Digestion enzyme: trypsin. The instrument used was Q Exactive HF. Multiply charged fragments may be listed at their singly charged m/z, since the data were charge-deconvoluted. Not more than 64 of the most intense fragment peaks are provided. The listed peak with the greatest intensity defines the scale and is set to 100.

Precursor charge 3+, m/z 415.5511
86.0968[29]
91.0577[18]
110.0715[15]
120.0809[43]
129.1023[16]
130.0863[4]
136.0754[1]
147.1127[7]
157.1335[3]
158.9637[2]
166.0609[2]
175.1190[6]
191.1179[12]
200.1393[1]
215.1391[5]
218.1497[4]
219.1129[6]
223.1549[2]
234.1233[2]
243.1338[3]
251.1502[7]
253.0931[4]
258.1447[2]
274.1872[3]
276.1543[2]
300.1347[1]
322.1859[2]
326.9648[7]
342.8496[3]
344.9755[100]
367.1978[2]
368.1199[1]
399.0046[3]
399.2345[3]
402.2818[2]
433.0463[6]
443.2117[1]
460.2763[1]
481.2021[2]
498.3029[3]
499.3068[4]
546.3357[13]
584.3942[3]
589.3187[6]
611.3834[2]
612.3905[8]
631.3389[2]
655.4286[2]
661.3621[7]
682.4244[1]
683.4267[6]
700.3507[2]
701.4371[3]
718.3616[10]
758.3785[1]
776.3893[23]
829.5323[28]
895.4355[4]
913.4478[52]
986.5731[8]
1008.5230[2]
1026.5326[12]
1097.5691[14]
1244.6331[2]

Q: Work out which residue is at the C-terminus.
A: That is arginine (R).

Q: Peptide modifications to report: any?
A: No modifications to list.

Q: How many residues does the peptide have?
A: The peptide is 11 residues long.

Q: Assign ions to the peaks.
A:
175.1190 → y1 +R
274.1872 → y2 +V
402.2818 → y3 +K
546.3357 → y5 +GS
661.3621 → y6 +D
776.3893 → y7 +D
913.4478 → y8 +H
1026.5326 → y9 +L
342.8496 → y9+++
1097.5691 → y10 +A
219.1129 → b2 +FA
758.3785 → y7-H2O
895.4355 → y8-H2O
1008.5230 → y9-H2O
191.1179 → a2
1244.6331 → p
223.1549 → LH-CO internal
251.1502 → LH internal
253.0931 → HD internal
322.1859 → ALH internal
368.1199 → HDD internal
481.2021 → LHDD internal
86.0968 → immonium L/I
110.0715 → immonium H
120.0809 → immonium F

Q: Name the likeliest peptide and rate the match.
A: FALHDDGSKVR
Match probability: 99%
Not ruled out: -